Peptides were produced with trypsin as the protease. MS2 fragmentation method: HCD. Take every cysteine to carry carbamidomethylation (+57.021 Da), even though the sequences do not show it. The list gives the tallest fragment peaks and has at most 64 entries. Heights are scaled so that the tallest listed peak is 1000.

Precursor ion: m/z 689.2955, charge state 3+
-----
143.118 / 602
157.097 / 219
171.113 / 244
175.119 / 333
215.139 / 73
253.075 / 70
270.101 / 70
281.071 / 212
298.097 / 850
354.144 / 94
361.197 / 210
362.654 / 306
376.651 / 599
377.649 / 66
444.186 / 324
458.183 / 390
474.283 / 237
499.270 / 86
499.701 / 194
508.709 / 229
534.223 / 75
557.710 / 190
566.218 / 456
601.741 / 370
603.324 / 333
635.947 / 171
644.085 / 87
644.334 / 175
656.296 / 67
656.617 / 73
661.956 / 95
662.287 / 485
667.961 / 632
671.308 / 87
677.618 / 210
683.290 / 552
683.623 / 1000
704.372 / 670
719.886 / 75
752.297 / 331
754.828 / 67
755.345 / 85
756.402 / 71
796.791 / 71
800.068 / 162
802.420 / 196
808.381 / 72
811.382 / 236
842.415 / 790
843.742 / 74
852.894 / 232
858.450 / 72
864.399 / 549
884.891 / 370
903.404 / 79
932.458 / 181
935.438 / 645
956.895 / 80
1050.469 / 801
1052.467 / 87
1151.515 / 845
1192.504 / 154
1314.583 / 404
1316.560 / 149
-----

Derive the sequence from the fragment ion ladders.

With m/z 689.2955 and charge 3+, the precursor has a neutral mass of 2064.865 Da.

y ladder, read from the C-terminal end, beginning with water plus a proton (19.018):
y1 175.119: +156.101 = R
y2 361.197: +186.078 = W
y3 474.283: +113.086 = L/I
y4 603.324: +129.041 = E
y5 704.372: +101.048 = T
y6 864.399: +160.027 = C(+57.02)
y7 935.438: +71.039 = A
y8 1050.469: +115.031 = D
y9 1151.515: +101.046 = T
y10 1314.583: +163.068 = Y
Difference between MH+ and the last y ion: 751.29 = an unread stretch

b fragments, read from the N-terminus, starting with one proton (1.007):
b2 298.097: +297.090 = maybe C(+57.02) + H; order not shown
b 752.297: +454.200 = an unread stretch

These steps get as far as <gap 297.090><gap 454.200>YTDACTELWR, leaving the gaps open. Read L as L or I.

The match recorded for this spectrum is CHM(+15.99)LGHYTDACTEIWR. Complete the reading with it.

297.090: C(+57.02)H, 297.090 by calculation
454.200: M(+15.99)LGH, 454.200 by calculation
Total: 2064.860 Da calculated, 2064.865 Da from the precursor.

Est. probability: 99%
Marked peaks:
mz,ion
143.118,int. LG-CO
171.113,int. LG
175.119,y1
270.101,a2
298.097,b2
361.197,y2
376.651,b6(2+)
458.183,b7(2+)
474.283,y3
499.701,b8-H2O(2+)
508.709,b8(2+)
566.218,b9(2+)
601.741,b10(2+)
603.324,y4
635.947,y15(3+)
667.961,precursor-CH4SO(3+)
683.290,precursor-H2O(3+)
683.623,precursor-NH3(3+)
704.372,y5
752.297,b6
754.828,y12(2+)
796.791,b13(2+)
811.382,y13(2+)
852.894,y14-CH4SO(2+)
864.399,y6
884.891,y14(2+)
935.438,y7
1050.469,y8
1151.515,y9
1314.583,y10